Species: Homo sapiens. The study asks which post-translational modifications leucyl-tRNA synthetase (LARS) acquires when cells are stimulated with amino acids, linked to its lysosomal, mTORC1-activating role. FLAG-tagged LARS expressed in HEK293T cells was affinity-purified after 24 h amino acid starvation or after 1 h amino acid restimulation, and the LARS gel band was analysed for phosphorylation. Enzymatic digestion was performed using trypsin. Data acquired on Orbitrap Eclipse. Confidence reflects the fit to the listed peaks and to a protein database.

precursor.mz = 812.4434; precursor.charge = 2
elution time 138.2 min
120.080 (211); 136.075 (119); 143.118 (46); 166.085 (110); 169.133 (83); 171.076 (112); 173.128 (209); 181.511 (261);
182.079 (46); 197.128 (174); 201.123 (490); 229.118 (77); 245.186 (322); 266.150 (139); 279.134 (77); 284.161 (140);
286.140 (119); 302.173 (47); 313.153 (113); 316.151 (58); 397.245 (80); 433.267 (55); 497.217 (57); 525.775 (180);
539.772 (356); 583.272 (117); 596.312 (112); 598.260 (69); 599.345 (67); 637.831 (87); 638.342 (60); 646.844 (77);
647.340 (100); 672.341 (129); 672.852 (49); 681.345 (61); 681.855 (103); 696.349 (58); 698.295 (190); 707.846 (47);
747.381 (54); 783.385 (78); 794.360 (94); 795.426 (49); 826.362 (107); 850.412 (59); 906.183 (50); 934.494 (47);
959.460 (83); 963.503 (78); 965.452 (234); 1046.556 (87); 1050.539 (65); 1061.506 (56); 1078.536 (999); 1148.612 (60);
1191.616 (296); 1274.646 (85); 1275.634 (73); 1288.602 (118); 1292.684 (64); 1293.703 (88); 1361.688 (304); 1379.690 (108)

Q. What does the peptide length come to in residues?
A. 15 residues long.

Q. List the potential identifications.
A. DISMNHLPGLLTSLL
How sure: almost certain, 99%

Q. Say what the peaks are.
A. y2 at 245.186 | y4 at 433.267 | b2 at 229.118 | b3 at 316.151 | b6 at 698.295 | b9 at 965.452 | b10 at 1078.536 | b10++ at 539.772 | b11 at 1191.616 | b11++ at 596.312 | b12 at 1292.684 | b12++ at 646.844 | b13 at 1379.690 | b7-NH3 at 794.360 | b10-NH3 at 1061.506 | b12-H2O at 1274.646 | b12-NH3 at 1275.634 | b12-H2O++ at 637.831 | b13-H2O at 1361.688 | b13-H2O++ at 681.345 | a2 at 201.123 | a10 at 1050.539 | int. LTS-H2O at 284.161 | int. LTS at 302.173 | b12++ isotope at 647.340